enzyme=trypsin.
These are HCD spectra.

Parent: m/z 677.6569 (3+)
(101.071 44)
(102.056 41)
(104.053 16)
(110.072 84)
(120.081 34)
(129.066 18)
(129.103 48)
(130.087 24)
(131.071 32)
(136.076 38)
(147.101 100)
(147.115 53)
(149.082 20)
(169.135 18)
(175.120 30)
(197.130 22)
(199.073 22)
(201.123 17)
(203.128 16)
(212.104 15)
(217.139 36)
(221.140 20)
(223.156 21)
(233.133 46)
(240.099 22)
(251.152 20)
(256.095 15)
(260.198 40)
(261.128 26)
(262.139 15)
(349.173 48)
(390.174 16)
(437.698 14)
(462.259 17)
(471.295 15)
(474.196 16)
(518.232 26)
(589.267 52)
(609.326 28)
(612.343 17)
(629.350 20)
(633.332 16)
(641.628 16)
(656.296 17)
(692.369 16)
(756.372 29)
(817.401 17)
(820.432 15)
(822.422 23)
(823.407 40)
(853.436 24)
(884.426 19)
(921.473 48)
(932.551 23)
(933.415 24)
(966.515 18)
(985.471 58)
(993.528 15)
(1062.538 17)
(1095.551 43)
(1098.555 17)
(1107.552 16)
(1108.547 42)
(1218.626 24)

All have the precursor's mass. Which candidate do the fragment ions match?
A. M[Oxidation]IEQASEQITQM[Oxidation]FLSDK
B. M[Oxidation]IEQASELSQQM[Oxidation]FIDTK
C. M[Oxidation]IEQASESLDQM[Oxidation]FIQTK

A, that is, M[Oxidation]IEQASEQITQM[Oxidation]FLSDK. b and y ions matched in the spectrum: 14 for A, 5 for B and 5 for C.

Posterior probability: 0.99
Fragment ions:
147.115: y1
262.139: y2
349.173: y3
462.259: y4
609.326: y5
756.372: y6
884.426: y7
985.471: y8
1098.555: y9
261.128: b2
390.174: b3
518.232: b4
589.267: b5
933.415: b8
129.103: y1-H2O
130.087: y1-NH3
692.369: y6-CH4SO
921.473: y8-CH4SO
197.130: b2-CH4SO
233.133: a2
101.071: imm Q
102.056: imm E
104.053: imm M
120.081: imm F